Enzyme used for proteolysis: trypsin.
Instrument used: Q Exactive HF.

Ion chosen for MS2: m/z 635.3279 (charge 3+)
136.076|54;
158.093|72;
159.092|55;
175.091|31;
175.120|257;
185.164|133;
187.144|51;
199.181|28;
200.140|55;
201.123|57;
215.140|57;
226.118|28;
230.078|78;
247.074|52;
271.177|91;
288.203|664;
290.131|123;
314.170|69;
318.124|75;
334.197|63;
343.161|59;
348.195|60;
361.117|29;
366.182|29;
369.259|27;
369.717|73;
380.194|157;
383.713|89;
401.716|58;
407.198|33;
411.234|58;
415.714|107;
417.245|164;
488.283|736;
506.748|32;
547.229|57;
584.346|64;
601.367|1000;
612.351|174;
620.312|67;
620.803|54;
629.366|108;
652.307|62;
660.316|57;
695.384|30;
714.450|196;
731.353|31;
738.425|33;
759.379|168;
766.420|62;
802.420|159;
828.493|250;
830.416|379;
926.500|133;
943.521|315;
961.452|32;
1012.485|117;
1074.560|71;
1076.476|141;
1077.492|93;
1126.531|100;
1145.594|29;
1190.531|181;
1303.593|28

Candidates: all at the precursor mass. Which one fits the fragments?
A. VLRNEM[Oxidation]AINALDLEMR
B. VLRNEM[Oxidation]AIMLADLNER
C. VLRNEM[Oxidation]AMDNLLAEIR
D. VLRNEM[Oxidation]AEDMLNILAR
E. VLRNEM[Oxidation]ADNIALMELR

The peptide is VLRNEM[Oxidation]AMDNLLAEIR (C).

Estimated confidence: 99%
Annotation: 158.093 is y1-NH3, 175.120 is y1, 185.164 is a2, 230.078 is int DN, 247.074 is int MD, 271.177 is y2-NH3, 288.203 is y2, 314.170 is int LAE, 343.161 is int DNL, 361.117 is int MDN, 369.259 is b3, 380.194 is b6 2+, 407.198 is b7-NH3 2+, 415.714 is b7 2+, 417.245 is y3, 488.283 is y4, 547.229 is int RNEM[Oxidation], 584.346 is y5-NH3, 601.367 is y5, 612.351 is b5, 652.307 is b11 2+, 695.384 is b6-CH4SO, 714.450 is y6, 759.379 is b6, 766.420 is b7-CH4SO, 802.420 is a7, 828.493 is y7, 830.416 is b7, 926.500 is y8-NH3, 943.521 is y8, 961.452 is b8, 1012.485 is b9-CH4SO, 1074.560 is y9, 1076.476 is b9, 1126.531 is b10-CH4SO, 1145.594 is y10, 1190.531 is b10, 1303.593 is b11